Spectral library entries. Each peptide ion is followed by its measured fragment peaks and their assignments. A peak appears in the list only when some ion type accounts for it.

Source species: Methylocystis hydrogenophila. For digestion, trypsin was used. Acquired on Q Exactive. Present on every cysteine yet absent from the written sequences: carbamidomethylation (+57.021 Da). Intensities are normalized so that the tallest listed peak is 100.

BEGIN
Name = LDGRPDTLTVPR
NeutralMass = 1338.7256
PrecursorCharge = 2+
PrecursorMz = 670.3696
m/z	интенсивность	отнесение
175.119	6	y1
201.123	3	a2
214.129	2	int GR
229.118	3	b2
255.145	7	y2-NH3
272.172	4	y2
425.214	2	b4-NH3
426.211	2	int DGRP
442.240	4	b4
449.754	1	y8 2+
556.315	100	y10 2+
654.324	7	b6
661.358	2	precursor-H2O 2+
661.858	3	precursor-NH3 2+
686.419	10	y6
898.502	13	y8
969.500	1	b9
1068.568	4	b10
1209.622	2	y11-NH3
END
Confidence: 99%

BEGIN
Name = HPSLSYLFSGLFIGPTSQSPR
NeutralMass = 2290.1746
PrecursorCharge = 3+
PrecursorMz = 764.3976
m/z	интенсивность	отнесение
171.113	2	int GL
175.119	4	y1
201.123	2	int SL
233.165	8	int LF-CO
235.119	5	b2
258.145	2	int SGL
261.160	3	int LF
272.173	4	y2
318.181	3	int GLF
359.204	5	y3
386.701	14	y7 2+
399.711	4	b7 2+
406.206	3	y8-H2O 2+
415.212	5	y8 2+
473.245	4	b8 2+
487.262	3	y4
507.757	5	b9-H2O 2+
522.268	2	b5
536.267	10	b10-H2O 2+
574.293	8	y5
601.815	4	b11 2+
667.317	3	b6-H2O
685.328	7	b6
772.394	51	y7
780.398	4	b7-H2O
798.415	16	b7
811.403	4	y8-H2O
812.391	4	y8-NH3
829.416	100	y8
942.499	27	y9
945.486	6	b8
1014.505	3	b9-H2O
1032.514	3	b9
1071.529	9	b10-H2O
1089.544	47	b10
1174.626	4	a11
1184.606	4	b11-H2O
1202.620	28	b11
1331.680	3	b12-H2O
1349.690	13	b12
1462.761	2	b13
END
Confidence: 99%

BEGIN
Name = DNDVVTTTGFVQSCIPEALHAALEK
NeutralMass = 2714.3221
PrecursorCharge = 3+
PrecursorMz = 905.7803
m/z	интенсивность	отнесение
230.077	21	b2
306.145	5	int TGF
327.094	5	b3-H2O
328.077	14	b3-NH3
329.147	4	int NDV
345.104	100	b3
389.239	5	y3
416.176	16	a4
427.145	7	b4-NH3
444.172	39	b4
460.277	7	y4
531.313	9	y5
539.799	8	y10 2+
543.239	9	b5
668.373	14	y6
781.462	6	y7
852.495	7	y8
935.479	6	y17 2+
935.980	8	y17 2+ isotope
986.003	9	y18 2+
1036.531	7	y19 2+
1078.588	100	y10
1087.052	16	y20 2+
1136.585	14	y21 2+
1191.675	13	y11
1351.705	15	y12
1438.736	31	y13
1549.775	11	y14-NH3
1566.794	19	y14
1665.864	10	y15
END
Confidence: 99%